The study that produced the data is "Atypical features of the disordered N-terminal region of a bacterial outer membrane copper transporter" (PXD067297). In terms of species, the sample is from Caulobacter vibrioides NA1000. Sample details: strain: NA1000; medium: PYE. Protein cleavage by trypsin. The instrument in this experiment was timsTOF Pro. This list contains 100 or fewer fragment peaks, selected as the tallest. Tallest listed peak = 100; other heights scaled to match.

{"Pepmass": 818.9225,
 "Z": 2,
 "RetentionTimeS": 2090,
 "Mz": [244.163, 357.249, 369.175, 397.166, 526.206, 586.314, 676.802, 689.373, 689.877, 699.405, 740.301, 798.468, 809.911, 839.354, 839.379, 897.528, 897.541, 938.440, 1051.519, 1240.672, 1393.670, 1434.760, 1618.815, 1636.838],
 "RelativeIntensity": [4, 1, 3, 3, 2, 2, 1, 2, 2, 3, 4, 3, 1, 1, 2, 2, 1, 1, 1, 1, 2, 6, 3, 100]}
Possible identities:
1. AMGHEDVVVLDGGLPK, 99%
Modifications: none
Chemical formula: C71H117N19O23S
Cleavages seen: 10 of 15
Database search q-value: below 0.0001
Order not shown by the fragments: A1-M2, D6-V7, D11-G13, P15-K16
Labelled peaks: 244.16 -> y2 | 357.25 -> y3 | 397.17 -> b4 | 526.21 -> b5 | 586.31 -> y6 | 689.37 -> y13(2+) | 689.88 -> y13(2+) isotope | 699.41 -> y7 | 740.30 -> b7 | 798.47 -> y8 | 809.91 -> precursor-H2O(2+) | 839.38 -> b8 | 897.54 -> y9 | 938.44 -> b9 | 1051.52 -> b10 | 1240.67 -> y12 | 1393.67 -> b14 | 1434.76 -> y14 | 1636.84 -> precursor